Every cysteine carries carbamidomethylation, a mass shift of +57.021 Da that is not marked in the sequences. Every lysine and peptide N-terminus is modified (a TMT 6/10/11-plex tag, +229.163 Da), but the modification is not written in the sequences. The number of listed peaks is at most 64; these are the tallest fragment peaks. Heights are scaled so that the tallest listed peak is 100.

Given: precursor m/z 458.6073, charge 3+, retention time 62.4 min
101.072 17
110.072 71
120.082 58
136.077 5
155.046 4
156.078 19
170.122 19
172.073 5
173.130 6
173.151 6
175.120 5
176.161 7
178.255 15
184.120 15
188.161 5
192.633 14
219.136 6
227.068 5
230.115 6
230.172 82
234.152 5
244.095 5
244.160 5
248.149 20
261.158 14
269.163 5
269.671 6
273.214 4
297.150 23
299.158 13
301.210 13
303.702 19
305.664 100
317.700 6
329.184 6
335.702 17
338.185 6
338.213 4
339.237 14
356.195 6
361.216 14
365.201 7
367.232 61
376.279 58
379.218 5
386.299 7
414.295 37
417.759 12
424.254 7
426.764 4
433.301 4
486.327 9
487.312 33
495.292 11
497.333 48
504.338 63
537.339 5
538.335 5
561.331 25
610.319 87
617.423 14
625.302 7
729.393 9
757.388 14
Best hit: HQDFIQK
Confidence in the match: 0.98
Precursor mass error: +9.6 ppm; Matched intensity: 64%; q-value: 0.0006; Taxon: Desulfitobacterium hafniense; Cleavage: one end was not made by the enzyme
Assignments:
305.66,b(3)^2
610.32,b(3)
230.17,whole tag
110.07,imm H
504.34,y(2)
367.23,b(1)
376.28,y(1)
120.08,imm F
487.31,y(2)-NH3
297.15,b(3)-NH3^2
248.15,b(2)^2
101.07,imm Q
184.12,b(1)^2
617.42,y(3)
757.39,b(4)
339.24,a(1)
495.29,b(2)
729.39,a(4)
486.33,y(2)-H2O
244.16,y(2)-NH3^2
244.10,int(QD)

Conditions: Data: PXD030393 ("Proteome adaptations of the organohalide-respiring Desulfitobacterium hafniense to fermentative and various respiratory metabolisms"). Source species: Desulfitobacterium hafniense DCB-2. The sample: strain: DCB-2; material: cells; extract: OFF-Gel peptide fraction; fraction: 09. The protein sample was treated with trypsin for digestion. Run on Orbitrap Fusion Lumos, fragmented with HCD.